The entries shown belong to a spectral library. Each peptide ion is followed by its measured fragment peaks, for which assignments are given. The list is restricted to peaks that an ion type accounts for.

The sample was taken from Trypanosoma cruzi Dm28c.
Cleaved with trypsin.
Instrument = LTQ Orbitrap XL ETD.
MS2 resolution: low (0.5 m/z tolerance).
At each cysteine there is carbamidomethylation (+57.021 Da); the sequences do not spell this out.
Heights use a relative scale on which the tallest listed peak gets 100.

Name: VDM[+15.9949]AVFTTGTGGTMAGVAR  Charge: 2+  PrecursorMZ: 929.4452
334.12 (7)[a3] 402.30 (14)[y4]
433.09 (15)[b4] 473.27 (17)[y5]
532.22 (33)[b5] 604.37 (13)[y6]
661.35 (8)[b6-18] 679.30 (32)[b6]
705.37 (10)[y7] 762.34 (53)[y8]
763.25 (14)[y8 isotope] 780.41 (7)[b7]
802.51 (8)[y9-17] 819.32 (85)[y9]
820.29 (27)[y9 isotope] 863.32 (21)[b8-18]
879.91 (9)[y18^2+] 881.27 (15)[b8]
977.42 (100)[y11] 978.48 (29)[y11 isotope]
1021.39 (20)[b10-18] 1039.36 (13)[b10]
1078.51 (68)[y12] 1079.46 (22)[y12 isotope]
1179.50 (74)[y13] 1180.58 (28)[y13 isotope]
1308.59 (26)[y14-18] 1326.57 (80)[y14]
1327.53 (48)[y14 isotope] 1367.53 (8)[b14-18]
1425.62 (7)[y15] 1438.57 (8)[b15-18]
1612.64 (14)[b17] 1613.65 (8)[b17 isotope]
Estimated confidence: 99%

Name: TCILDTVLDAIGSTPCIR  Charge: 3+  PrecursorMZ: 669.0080
262.04 (8)[b2] 458.83 (12)[b8^2+]
488.21 (9)[b4 or y9^2+] 545.25 (100)[y4]
546.39 (20)[y4 isotope] 551.75 (44)[b10^2+]
602.29 (11)[y11^2+] 603.37 (22)[b5]
604.36 (6)[b5 isotope] 608.48 (53)[b11^2+]
636.99 (66)[b12^2+] 642.36 (11)[y12-18^2+]
646.44 (16)[y5] 671.71 (9)[b13-18^2+]
686.35 (6)[b6-18] 722.06 (73)[b14-18^2+]
730.97 (9)[b14^2+] 733.31 (30)[y6]
734.39 (15)[y6 isotope] 772.38 (25)[y7-18]
790.37 (74)[y7] 791.41 (41)[y7 isotope]
803.50 (15)[b7] 804.53 (8)[b7 isotope]
863.65 (13)[y16-18^2+] 898.50 (7)[b8-18]
916.52 (20)[b8] 1031.54 (13)[b9]
1032.46 (8)[b9 isotope] 1084.52 (7)[b10-18]
1085.48 (6)[b10-18 isotope] 1102.66 (46)[b10]
1103.57 (22)[b10 isotope]
Estimated confidence: 99%

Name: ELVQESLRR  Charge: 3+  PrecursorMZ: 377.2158
175.09 (4)[y1] 266.24 (12)[y4^2+]
324.20 (21)[b3-18] 330.78 (66)[y5^2+]
386.08 (12)[y6-18^2+ or y6-17^2+] 394.78 (100)[y6^2+]
444.43 (38)[y3 or y7^2+] 452.26 (8)[b4-18]
Estimated confidence: 95%